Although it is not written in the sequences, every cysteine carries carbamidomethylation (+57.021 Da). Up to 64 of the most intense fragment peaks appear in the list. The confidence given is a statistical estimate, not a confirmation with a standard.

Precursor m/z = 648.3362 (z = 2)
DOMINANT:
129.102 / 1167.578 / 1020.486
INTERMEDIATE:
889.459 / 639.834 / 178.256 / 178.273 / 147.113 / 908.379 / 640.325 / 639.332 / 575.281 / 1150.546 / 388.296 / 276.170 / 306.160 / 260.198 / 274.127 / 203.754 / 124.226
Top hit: KFMEENEKLK (99%)
Modified residues: none
Calculated mass: 1294.6591 Da
Explained intensity: 78%
Cleavages seen: 6 of 9
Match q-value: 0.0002
From protein: B-cell receptor-associated protein 29 (Bcap29, Q61334)
Protein positions: 150-159
Taxon: Mus musculus
Precursor neutral mass: 1294.658 Da
Residues whose order the peaks leave open: E4-E7
Assigned peaks:
| m/z | ion |
|---|---|
| 129.102 | y(1)-H2O |
| 147.113 | y(1) |
| 260.198 | y(2) |
| 276.170 | b(2) |
| 388.296 | y(3) |
| 575.281 | b(9)++ |
| 639.332 | prec-H2O++ |
| 639.834 | prec-NH3++ |
| 889.459 | y(7) |
| 908.379 | b(7) |
| 1020.486 | y(8) |
| 1150.546 | y(9)-NH3 |
| 1167.578 | y(9) |

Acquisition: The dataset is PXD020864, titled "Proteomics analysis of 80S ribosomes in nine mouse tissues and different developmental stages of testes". Organism: Mus musculus. The study profiles the protein composition of 80S monosomes purified from nine adult mouse tissues to look for tissue-specific ribosome heterogeneity. It also profiles testes at 1, 2, 3 and 4 weeks after birth to follow ribosome composition during testis development. Recorded for this sample: material: testis; time: adult; extract: 80S ribosome (monosome) proteins. Proteolytic enzyme: trypsin. MS instrument: Orbitrap Fusion Lumos | fragmentation: HCD.